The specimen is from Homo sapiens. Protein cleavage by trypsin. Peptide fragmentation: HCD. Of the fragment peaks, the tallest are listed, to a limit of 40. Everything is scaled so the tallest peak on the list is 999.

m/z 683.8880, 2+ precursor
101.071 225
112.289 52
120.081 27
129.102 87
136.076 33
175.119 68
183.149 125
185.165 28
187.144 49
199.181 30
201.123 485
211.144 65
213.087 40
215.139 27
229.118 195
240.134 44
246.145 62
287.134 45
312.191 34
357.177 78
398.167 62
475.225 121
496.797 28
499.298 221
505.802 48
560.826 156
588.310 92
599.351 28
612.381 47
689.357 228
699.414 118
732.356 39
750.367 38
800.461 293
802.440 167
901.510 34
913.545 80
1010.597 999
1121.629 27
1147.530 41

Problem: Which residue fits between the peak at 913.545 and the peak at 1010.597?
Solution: The peaks are 97.052 apart, matching proline (P) with residue mass 97.053.

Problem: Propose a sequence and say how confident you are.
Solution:
1) DIQPITSLPGVAR 99%

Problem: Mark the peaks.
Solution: y1 at 175.12, y5 at 499.30, y6 at 612.38, y7 at 699.41, y8 at 800.46, y9 at 913.55, y10 at 1010.60, y10 2+ at 505.80, b2 at 229.12, b3 at 357.18, y10-H2O 2+ at 496.80, y11-H2O 2+ at 560.83, a2 at 201.12, int(PI-CO) at 183.15, int(IT-CO) at 187.14, int(PI) at 211.14, int(IT) at 215.14, int(PIT) at 312.19, immonium Q at 101.07